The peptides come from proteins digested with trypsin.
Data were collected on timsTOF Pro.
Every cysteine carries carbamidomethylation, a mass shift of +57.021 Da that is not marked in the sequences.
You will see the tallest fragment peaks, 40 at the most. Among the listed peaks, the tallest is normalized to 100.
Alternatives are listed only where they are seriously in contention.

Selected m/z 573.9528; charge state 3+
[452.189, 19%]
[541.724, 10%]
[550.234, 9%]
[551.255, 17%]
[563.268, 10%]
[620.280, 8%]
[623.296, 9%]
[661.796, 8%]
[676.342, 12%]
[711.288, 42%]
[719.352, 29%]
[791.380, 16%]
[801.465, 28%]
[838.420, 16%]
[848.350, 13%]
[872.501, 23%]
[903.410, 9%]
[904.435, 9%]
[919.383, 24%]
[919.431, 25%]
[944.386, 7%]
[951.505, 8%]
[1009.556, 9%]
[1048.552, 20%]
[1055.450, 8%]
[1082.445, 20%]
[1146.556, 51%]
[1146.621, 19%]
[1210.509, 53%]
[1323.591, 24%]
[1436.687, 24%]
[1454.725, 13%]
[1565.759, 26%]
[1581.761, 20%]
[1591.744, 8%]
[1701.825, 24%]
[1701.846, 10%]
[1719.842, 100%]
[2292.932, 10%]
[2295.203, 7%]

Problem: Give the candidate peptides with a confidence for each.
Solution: HQADVCHAYQILHK, probability 99%

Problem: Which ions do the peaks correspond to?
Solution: 452.189 (b4); 541.724 (b9(2+)); 551.255 (b5); 711.288 (b6); 719.352 (y12-NH3(2+)); 801.465 (y6); 848.350 (b7); 872.501 (y7); 919.383 (b8); 1009.556 (y8); 1082.445 (b9); 1210.509 (b10); 1323.591 (b11); 1436.687 (b12); 1454.725 (y12); 1565.759 (y13-NH3); 1719.842 (precursor)

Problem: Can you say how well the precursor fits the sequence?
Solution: m/z calculated: 573.9510. Resulting error: +3.2 ppm.

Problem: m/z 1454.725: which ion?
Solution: m/z 1454.725 = y12; the last 12 residues (ADVCHAYQILHK), charge 1+.

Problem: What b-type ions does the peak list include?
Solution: b4, b5, b6, b7, b8, b9, b10, b11 and b12.

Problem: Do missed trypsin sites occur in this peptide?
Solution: None.